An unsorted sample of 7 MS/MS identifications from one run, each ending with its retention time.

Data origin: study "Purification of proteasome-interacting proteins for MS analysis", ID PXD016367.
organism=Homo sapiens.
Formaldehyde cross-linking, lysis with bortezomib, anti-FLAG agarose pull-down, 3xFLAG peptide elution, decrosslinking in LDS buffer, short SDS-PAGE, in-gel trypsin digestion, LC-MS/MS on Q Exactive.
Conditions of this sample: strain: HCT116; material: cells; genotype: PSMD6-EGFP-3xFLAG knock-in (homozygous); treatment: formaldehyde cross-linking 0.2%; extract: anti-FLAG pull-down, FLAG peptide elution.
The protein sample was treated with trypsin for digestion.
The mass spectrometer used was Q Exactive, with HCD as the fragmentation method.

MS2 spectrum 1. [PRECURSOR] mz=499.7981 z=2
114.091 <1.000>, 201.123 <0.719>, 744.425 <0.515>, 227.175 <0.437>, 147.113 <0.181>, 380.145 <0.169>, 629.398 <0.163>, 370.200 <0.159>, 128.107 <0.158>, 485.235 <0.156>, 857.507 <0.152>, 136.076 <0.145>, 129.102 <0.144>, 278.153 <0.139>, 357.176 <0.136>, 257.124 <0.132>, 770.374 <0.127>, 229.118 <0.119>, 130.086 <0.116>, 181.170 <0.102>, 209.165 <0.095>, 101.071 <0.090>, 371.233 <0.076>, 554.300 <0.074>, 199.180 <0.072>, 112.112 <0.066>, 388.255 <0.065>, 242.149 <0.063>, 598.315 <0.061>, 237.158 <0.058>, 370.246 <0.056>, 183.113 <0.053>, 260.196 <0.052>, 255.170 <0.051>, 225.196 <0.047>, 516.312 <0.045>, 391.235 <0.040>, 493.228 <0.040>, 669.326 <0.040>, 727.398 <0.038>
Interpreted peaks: 147.113 = y1 +K, 260.196 = y2 +I, 388.255 = y3 +Q, 516.312 = y4 +Q, 629.398 = y5 +L, 744.425 = y6 +D, 857.507 = y7 +L, 255.170 = b2 +[Acetyl]-VL, 370.200 = b3 +D, 129.102 = y1-H2O, 130.086 = y1-NH3, 370.246 = y3-H2O, 371.233 = y3-NH3, 727.398 = y6-NH3, 237.158 = b2-H2O, 114.091 = a1, 227.175 = a2, 201.123 = internal-LD-CO, 229.118 = internal-LD, 242.149 = internal-LQ, 257.124 = internal-QQ, 357.176 = internal-DLQ, 485.235 = internal-DLQQ, 101.071 = imm Q
Best hit: [Acetyl]-VLDLQQIK
Estimated confidence: 0.85
Eluted at 81.3 min

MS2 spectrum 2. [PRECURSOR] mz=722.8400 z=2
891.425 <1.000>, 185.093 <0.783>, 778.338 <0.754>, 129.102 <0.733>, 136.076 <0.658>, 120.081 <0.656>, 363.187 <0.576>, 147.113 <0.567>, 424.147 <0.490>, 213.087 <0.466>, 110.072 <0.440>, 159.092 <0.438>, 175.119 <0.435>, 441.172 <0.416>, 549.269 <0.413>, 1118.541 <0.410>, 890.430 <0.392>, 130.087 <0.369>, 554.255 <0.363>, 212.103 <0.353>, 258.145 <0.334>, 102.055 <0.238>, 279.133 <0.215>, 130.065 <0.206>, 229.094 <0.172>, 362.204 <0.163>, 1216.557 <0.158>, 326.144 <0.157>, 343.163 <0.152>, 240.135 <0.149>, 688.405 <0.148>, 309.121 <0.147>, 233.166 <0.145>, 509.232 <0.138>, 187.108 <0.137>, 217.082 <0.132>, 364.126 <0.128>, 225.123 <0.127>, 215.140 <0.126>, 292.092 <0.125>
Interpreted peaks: 147.113 = y1 +K, 363.187 = y3 +SQ[Deamidated], 549.269 = y4 +W, 778.338 = y6 +ND, 891.425 = y7 +L, 1118.541 = y9 +NL, 213.087 = b2 +DP, 441.172 = b4 +NN, 554.255 = b5 +L, 129.102 = y1-H2O, 130.087 = y1-NH3, 258.145 = y2-H2O, 309.121 = b3-H2O, 424.147 = b4-NH3, 185.093 = a2, 212.103 = internal-PN, 217.082 = internal-SQ[Deamidated], 229.094 = internal-NN, 326.144 = internal-PNN, 343.163 = internal-LND, 159.092 = imm W
Best hit: DPNNLLNDWSQ[Deamidated]K
Estimated confidence: 0.90
Eluted at 79.8 min

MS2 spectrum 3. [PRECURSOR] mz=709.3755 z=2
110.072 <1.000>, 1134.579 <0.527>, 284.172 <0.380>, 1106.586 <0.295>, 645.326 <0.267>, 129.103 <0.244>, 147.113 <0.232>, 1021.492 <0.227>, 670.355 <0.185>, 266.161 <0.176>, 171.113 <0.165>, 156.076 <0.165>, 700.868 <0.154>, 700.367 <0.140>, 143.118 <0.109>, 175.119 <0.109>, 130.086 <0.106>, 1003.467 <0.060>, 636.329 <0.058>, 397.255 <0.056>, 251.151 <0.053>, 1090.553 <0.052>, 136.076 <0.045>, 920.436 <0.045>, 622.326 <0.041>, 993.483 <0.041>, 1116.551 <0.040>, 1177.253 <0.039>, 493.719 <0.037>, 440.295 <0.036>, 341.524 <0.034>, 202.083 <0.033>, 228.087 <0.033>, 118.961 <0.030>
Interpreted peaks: 147.113 = y1 +K, 284.172 = y2 +H, 397.255 = y3 +L, 171.113 = b2 +VA, 440.295 = b4 +LR, 670.355 = b6 +N[Deamidated]D, 920.436 = b8 +SY, 1021.492 = b9 +T, 1134.579 = b10 +L, 636.329 = b11++ +H, 129.103 = y1-H2O, 130.086 = y1-NH3, 266.161 = y2-H2O, 143.118 = a2, 1106.586 = a10, 700.367 = precursor-H2O++, 700.868 = precursor-NH3++, 251.151 = internal-LH, 110.072 = imm H, 136.076 = imm Y
Best hit: VALRN[Deamidated]DSYTLHK
Estimated confidence: 0.95
Eluted at 53.5 min

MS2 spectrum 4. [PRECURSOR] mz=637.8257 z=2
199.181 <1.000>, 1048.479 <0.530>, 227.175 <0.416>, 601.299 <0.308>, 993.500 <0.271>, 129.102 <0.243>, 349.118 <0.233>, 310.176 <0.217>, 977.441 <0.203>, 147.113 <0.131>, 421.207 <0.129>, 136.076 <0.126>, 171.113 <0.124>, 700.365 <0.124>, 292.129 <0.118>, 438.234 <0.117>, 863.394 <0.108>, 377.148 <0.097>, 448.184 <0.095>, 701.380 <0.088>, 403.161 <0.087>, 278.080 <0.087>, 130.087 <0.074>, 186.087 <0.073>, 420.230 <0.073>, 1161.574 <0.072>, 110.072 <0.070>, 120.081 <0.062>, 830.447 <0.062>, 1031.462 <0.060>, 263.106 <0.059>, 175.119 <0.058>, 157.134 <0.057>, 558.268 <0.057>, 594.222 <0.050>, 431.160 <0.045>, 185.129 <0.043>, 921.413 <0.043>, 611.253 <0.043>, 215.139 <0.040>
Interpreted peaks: 147.113 = y1 +K, 310.176 = y2 +Y, 438.234 = y3 +Q, 601.299 = y4 +Y, 700.365 = y5 +V, 863.394 = y6 +M[Dioxidation], 977.441 = y7 +N, 1048.479 = y8 +A, 227.175 = b2 +LL, 129.102 = y1-H2O, 130.087 = y1-NH3, 421.207 = y3-NH3, 199.181 = a2, 157.134 = internal-LA-CO, 185.129 = internal-LA, 186.087 = internal-AN, 263.106 = internal-M[Dioxidation]V, 278.080 = internal-NM[Dioxidation], 292.129 = internal-YQ, 349.118 = internal-ANM[Dioxidation], 377.148 = internal-NM[Dioxidation]V, 448.184 = internal-ANM[Dioxidation]V, 136.076 = imm Y
Best hit: LLANM[Dioxidation]VYQYK
Estimated confidence: 0.90
Eluted at 68.3 min

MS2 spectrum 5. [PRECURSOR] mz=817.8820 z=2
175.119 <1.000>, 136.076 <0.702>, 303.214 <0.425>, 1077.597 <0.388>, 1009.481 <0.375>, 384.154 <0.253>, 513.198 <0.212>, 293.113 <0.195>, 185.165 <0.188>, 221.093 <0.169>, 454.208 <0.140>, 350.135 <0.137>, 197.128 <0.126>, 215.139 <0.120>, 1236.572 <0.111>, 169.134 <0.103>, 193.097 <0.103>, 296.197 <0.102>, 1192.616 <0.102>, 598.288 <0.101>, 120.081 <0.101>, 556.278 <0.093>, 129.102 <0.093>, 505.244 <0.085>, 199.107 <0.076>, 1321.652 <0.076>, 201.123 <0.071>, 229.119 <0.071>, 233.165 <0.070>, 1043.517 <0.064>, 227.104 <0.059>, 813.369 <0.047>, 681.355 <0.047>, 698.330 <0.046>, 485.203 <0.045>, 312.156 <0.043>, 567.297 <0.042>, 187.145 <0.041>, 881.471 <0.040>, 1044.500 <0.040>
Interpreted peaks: 175.119 = y1 +R, 303.214 = y2 +K, 454.208 = y3 +C[Trioxidation], 567.297 = y4 +L, 698.330 = y5 +M, 813.369 = y6 +D, 1009.481 = y8 +PV, 505.244 = y8++, 221.093 = b2 +YG, 384.154 = b3 +Y, 513.198 = b4 +E, 193.097 = a2, 485.203 = a4, 169.134 = internal-PV-CO, 197.128 = internal-PV, 293.113 = internal-YE, 312.156 = internal-PVD, 350.135 = internal-GYE, 556.278 = internal-PVDML, 136.076 = imm Y
Best hit: YGYEIPVDMLC[Trioxidation]KR
Estimated confidence: 0.90
Eluted at 82.6 min

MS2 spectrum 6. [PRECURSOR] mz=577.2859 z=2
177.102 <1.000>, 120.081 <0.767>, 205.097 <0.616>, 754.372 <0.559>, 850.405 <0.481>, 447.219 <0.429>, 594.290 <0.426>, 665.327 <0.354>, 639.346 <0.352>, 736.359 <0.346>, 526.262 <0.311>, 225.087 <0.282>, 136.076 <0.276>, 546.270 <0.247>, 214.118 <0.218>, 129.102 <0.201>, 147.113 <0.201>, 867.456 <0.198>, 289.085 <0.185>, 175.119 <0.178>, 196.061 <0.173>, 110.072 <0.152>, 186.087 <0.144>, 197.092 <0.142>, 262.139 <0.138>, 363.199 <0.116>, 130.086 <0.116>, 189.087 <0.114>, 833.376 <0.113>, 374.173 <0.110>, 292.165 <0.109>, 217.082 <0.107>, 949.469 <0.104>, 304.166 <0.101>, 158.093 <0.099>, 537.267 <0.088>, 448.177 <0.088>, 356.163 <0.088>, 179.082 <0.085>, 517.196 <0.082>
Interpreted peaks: 147.113 = y1 +K, 262.139 = y2 +D, 447.219 = y4 +GQ, 594.290 = y5 +F, 665.327 = y6 +A, 736.359 = y7 +A, 850.405 = y8 +N, 949.469 = y9 +V, 205.097 = b2 +GF, 304.166 = b3 +V, 129.102 = y1-H2O, 130.086 = y1-NH3, 833.376 = y8-NH3, 177.102 = a2, 158.093 = internal-NA-CO, 186.087 = internal-NA, 214.118 = internal-VN, 120.081 = imm F
Best hit: GFVNAAFGQDK
Estimated confidence: 0.99
Eluted at 67.3 min

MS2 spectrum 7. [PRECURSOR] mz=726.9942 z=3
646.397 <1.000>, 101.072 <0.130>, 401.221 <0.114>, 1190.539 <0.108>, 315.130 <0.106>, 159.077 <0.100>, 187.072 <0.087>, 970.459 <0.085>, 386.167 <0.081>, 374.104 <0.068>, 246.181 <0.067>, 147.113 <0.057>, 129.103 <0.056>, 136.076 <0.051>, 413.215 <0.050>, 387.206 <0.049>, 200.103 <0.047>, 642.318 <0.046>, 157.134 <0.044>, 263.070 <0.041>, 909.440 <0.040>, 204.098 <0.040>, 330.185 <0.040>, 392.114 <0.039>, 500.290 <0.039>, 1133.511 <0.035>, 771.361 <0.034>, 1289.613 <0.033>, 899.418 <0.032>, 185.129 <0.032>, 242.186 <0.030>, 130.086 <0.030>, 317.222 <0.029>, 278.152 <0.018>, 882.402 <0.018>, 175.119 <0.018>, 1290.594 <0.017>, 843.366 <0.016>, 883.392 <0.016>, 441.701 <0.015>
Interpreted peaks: 147.113 = y1 +K, 413.215 = y3 +HE, 642.318 = y5 +TQ, 771.361 = y6 +E, 899.418 = y7 +Q, 970.459 = y8 +A, 1133.511 = y9 +Y, 1190.539 = y10 +G, 1289.613 = y11 +V, 187.072 = b2 +N[Deamidated]A, 315.130 = b3 +Q, 386.167 = b4 +A, 129.103 = y1-H2O, 130.086 = y1-NH3, 882.402 = y7-NH3, 441.701 = y7-NH3++, 159.077 = a2, 374.104 = internal-EDM[Oxidation]-H2O, 392.114 = internal-EDM[Oxidation], 101.072 = imm Q, 136.076 = imm Y
Best hit: N[Deamidated]AQAIEDM[Oxidation]VGYAQETQHEK
Estimated confidence: 0.95
Eluted at 65.7 min